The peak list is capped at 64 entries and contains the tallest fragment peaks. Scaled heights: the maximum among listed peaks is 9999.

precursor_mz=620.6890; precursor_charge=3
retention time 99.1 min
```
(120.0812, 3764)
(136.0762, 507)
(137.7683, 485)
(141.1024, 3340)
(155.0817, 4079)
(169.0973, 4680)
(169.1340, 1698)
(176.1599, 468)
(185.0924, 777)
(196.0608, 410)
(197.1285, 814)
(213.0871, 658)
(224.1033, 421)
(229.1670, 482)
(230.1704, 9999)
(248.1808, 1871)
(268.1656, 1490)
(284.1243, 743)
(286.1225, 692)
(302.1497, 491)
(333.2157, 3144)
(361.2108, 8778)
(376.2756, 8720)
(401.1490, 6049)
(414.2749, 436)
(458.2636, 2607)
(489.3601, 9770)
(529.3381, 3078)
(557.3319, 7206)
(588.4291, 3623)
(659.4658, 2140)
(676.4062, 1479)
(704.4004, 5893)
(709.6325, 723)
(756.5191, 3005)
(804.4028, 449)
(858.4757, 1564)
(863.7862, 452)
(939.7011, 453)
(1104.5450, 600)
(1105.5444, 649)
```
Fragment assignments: {"376.2756": "y1 +K(+229.16)", "489.3601": "y2 +L", "588.4291": "y3 +V", "659.4658": "y4 +A", "756.5191": "y5 +P", "361.2108": "b1 +(+229.16)-M", "458.2636": "b2 +P", "557.3319": "b3 +V", "704.4004": "b4 +F", "858.4757": "b6 +PG", "1104.5450": "b8 +MD", "333.2157": "a1", "529.3381": "a3", "676.4062": "a4", "141.1024": "internal PA-CO", "155.0817": "internal PG", "169.0973": "internal PA", "169.1340": "internal PV-CO", "185.0924": "internal DP-CO", "197.1285": "internal PV", "213.0871": "internal DP", "268.1656": "internal PAV", "284.1243": "internal DPA", "286.1225": "internal PGM", "302.1497": "internal FPG", "401.1490": "internal PGMD", "120.0812": "immonium F", "230.1704": "whole tag", "1105.5444": "b8 M+1"}
Sequences that fit:
1) (+229.16)-MPVFPGMDPAVLK(+229.16) (prob. 99%)
Error: -0.2 ppm
Explained intensity: 93%
Backbone bonds with an ion: 10 of 12
Stretches of unproven order: P5-G6, M7-D8

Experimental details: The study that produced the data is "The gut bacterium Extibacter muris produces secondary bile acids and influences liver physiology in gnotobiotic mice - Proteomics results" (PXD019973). Sampled organism(s): Mus musculus. Recorded for this sample: material: liver. Protease used: trypsin. The peptides were measured on Q Exactive HF.